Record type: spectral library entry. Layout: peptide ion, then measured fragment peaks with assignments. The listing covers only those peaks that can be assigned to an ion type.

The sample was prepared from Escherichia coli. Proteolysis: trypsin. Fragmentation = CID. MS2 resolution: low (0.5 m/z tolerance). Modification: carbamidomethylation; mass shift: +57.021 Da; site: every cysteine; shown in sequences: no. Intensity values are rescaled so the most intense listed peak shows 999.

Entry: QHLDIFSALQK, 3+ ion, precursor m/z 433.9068
273.73/130 [y5++]
347.27/393 [y6++]
377.54/368 [b6++]
388.02/444 [y3+]
388.98/102 [y3+ 13C]
427.94/999 [precursor-H2O+++]
546.22/490 [y5+]
547.24/170 [y5+ 13C]
577.32/203 [b10++ or y10-H2O++]
607.16/284 [b5+]
693.26/114 [y6+]
694.36/56 [y6+ 13C]
754.20/74 [b6+]
Reliability: 90%

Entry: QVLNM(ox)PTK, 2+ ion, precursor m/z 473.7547
147.09/20 [y1+]
228.13/47 [b2+]
324.15/46 [b3-NH3+]
341.16/21 [b3+]
345.15/92 [y3+]
360.08/101 [y6++]
438.22/73 [b4-NH3+]
455.09/39 [b4+]
464.61/999 [precursor-H2O++]
492.17/69 [y4+]
585.13/107 [b5-NH3+]
586.16/25 [b5-NH3+ 13C]
606.17/98 [y5+]
607.13/30 [y5+ 13C]
719.26/68 [y6+]
720.22/16 [y6+ 13C]
783.28/33 [b7-NH3+]
784.23/13 [b7-NH3+ 13C]
Reliability: 95%

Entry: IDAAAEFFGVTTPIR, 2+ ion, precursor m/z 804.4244
385.12/365 [y3+]
486.17/680 [y4+]
487.22/199 [y4+ 13C]
587.21/540 [y5+]
700.23/301 [b7-H2O+]
718.18/273 [b7+]
725.36/176 [y7-H2O+]
743.41/343 [y7+]
795.33/999 [precursor-H2O++]
890.36/584 [y8+]
891.47/183 [y8+ 13C]
922.26/250 [b9+]
1021.42/564 [b10+]
1022.40/199 [b10+ 13C]
1037.39/476 [y9+]
1122.38/610 [b11+]
1166.55/281 [y10+]
1205.46/283 [b12-H2O+]
1206.43/229 [b12-H2O+ 13C]
Reliability: 99%